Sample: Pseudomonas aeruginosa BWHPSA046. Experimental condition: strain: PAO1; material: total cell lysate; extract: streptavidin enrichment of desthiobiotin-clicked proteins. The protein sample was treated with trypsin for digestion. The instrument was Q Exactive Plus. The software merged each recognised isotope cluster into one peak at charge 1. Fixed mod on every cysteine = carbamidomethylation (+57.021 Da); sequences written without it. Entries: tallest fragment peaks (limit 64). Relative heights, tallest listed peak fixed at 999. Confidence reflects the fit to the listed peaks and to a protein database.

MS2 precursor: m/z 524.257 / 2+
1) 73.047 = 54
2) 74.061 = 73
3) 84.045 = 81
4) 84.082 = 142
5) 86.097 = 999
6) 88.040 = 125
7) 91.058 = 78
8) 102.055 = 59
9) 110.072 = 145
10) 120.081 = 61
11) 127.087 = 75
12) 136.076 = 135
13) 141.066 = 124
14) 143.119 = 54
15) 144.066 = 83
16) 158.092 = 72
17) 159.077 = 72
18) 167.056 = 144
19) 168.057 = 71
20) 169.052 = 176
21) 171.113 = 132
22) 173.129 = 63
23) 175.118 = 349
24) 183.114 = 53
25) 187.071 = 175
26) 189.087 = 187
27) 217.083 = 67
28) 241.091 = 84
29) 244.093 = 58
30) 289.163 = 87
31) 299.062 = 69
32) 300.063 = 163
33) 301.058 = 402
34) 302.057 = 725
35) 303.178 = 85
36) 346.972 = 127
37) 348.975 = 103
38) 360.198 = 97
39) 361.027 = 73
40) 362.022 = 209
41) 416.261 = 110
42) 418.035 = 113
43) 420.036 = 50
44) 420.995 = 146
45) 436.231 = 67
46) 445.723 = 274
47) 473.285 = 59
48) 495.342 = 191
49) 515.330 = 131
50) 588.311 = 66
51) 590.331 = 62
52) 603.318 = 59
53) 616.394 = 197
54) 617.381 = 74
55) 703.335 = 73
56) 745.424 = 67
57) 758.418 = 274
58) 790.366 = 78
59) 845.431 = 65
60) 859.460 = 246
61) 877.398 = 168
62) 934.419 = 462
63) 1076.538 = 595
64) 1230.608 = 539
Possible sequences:
#1 IGSSDDLAGGR: confident, 99%
Mods: none; Formula: C41H70N14O18; Explained intensity: 27%; Measured neutral mass: 1046.499 Da; Stretches of unproven order: none
Matched peaks:
1) 73.047 = 54 (none)
2) 74.061 = 73 (none)
3) 84.045 = 81 (none)
4) 84.082 = 142 (none)
5) 86.097 = 999 (L/I immonium)
6) 88.040 = 125 (D immonium)
7) 91.058 = 78 (none)
8) 102.055 = 59 (none)
9) 110.072 = 145 (none)
10) 120.081 = 61 (none)
11) 127.087 = 75 (none)
12) 136.076 = 135 (none)
13) 141.066 = 124 (none)
14) 143.119 = 54 (a(2))
15) 144.066 = 83 (none)
16) 158.092 = 72 (y(1)-NH3)
17) 159.077 = 72 (none)
18) 167.056 = 144 (none)
19) 168.057 = 71 (none)
20) 169.052 = 176 (none)
21) 171.113 = 132 (b(2))
22) 173.129 = 63 (none)
23) 175.118 = 349 (y(1))
24) 183.114 = 53 (none)
25) 187.071 = 175 (none)
26) 189.087 = 187 (none)
27) 217.083 = 67 (none)
28) 241.091 = 84 (none)
29) 244.093 = 58 (none)
30) 289.163 = 87 (y(3))
31) 299.062 = 69 (none)
32) 300.063 = 163 (none)
33) 301.058 = 402 (none)
34) 302.057 = 725 (none)
35) 303.178 = 85 (none)
36) 346.972 = 127 (none)
37) 348.975 = 103 (none)
38) 360.198 = 97 (y(4))
39) 361.027 = 73 (none)
40) 362.022 = 209 (none)
41) 416.261 = 110 (none)
42) 418.035 = 113 (none)
43) 420.036 = 50 (none)
44) 420.995 = 146 (none)
45) 436.231 = 67 (none)
46) 445.723 = 274 (none)
47) 473.285 = 59 (y(5))
48) 495.342 = 191 (none)
49) 515.330 = 131 (none)
50) 588.311 = 66 (y(6))
51) 590.331 = 62 (none)
52) 603.318 = 59 (none)
53) 616.394 = 197 (none)
54) 617.381 = 74 (none)
55) 703.335 = 73 (y(7))
56) 745.424 = 67 (none)
57) 758.418 = 274 (none)
58) 790.366 = 78 (y(8))
59) 845.431 = 65 (none)
60) 859.460 = 246 (none)
61) 877.398 = 168 (y(9))
62) 934.419 = 462 (y(10))
63) 1076.538 = 595 (none)
64) 1230.608 = 539 (none)